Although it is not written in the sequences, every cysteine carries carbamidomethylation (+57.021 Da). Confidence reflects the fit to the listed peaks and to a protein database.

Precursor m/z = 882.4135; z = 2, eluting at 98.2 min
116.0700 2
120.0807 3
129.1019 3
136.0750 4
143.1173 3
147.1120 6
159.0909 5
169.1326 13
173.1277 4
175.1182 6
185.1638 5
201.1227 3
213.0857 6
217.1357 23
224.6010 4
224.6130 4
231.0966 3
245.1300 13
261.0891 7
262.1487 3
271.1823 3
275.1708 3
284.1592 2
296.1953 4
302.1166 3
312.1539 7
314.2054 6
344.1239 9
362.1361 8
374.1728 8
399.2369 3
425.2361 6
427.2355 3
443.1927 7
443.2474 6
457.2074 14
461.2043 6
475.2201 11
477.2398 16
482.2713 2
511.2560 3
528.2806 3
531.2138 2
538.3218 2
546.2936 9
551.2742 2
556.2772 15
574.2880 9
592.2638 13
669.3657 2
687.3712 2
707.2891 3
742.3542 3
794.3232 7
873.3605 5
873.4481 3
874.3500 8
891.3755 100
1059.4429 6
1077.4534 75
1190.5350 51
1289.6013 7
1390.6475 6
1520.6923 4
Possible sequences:
1. LMETVIWPSDDTNSR, 99%
Modifications: none | Calculated mass: 1762.8196 Da | Precursor mass error: -4.1 ppm | Cleavages seen: 12 of 14 | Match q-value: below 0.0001
What each peak is: [(159.0909, "imm. W"), (173.1277, "internal TV-CO"), (175.1182, "y1"), (201.1227, "internal TV"), (213.0857, "internal ET-H2O"), (217.1357, "a2"), (231.0966, "internal ET"), (245.1300, "b2"), (261.0891, "internal ME"), (262.1487, "y2"), (296.1953, "internal TVI-H2O"), (314.2054, "internal TVI"), (344.1239, "internal MET-H2O"), (362.1361, "internal MET"), (374.1728, "b3"), (399.2369, "internal VIW"), (443.2474, "internal ETVI"), (457.2074, "b4-H2O"), (461.2043, "internal METV"), (475.2201, "b4"), (477.2398, "y4"), (546.2936, "a5"), (556.2772, "b5-H2O"), (574.2880, "b5"), (592.2638, "y5"), (669.3657, "b6-H2O"), (687.3712, "b6"), (707.2891, "y6"), (794.3232, "y7"), (873.3605, "y8-H2O"), (873.4481, "b7"), (874.3500, "y8-NH3"), (891.3755, "y8"), (1059.4429, "y9-H2O"), (1077.4534, "y9"), (1190.5350, "y10"), (1289.6013, "y11"), (1390.6475, "y12")]

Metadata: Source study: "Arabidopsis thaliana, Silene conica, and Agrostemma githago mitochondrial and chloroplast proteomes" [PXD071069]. Enzyme used for proteolysis: trypsin. Measured on Q Exactive HF (HCD).